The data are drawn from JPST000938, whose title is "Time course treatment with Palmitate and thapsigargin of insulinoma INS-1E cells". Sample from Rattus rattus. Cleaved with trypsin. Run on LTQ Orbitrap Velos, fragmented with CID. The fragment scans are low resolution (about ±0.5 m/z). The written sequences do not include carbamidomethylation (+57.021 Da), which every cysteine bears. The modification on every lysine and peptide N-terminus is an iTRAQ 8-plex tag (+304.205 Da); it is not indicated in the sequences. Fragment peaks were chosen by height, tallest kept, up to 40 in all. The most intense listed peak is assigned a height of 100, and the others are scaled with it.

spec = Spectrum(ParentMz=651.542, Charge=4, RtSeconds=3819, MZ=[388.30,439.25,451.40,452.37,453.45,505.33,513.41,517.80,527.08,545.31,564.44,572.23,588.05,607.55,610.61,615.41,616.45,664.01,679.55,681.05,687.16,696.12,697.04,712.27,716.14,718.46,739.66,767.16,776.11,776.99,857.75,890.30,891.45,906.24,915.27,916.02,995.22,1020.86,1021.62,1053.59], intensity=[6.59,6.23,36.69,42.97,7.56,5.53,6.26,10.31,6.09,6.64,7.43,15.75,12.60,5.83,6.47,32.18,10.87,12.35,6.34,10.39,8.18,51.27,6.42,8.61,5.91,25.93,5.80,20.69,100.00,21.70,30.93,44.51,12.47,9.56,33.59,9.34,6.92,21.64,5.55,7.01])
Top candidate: FYCDYCDTYLTHDSPSVR, 90%
Modifications: only the fixed ones | Elemental formula: C107[13C]7H163N28[15N]O37S2 | Matched intensity: 71% | Cleavages seen: 8 of 17 | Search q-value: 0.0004 | From protein: U1 small nuclear ribonucleoprotein C (Snrpc, D3ZCL3)
Marked peaks:
y5: 545.31
y10++: 588.05
y12++: 696.12
y13++: 776.11
y13+++: 517.80
y14++: 857.75
y14+++: 572.23
y15++: 915.27
y15+++: 610.61
y16++: 995.22
y16+++: 664.01
y17+++: 718.46
b1: 452.37
b2: 615.41
b4: 890.30
b5: 1053.59
y13-H2O++: 767.16
b1 isotope: 453.45
b2 isotope: 616.45
b4 isotope: 891.45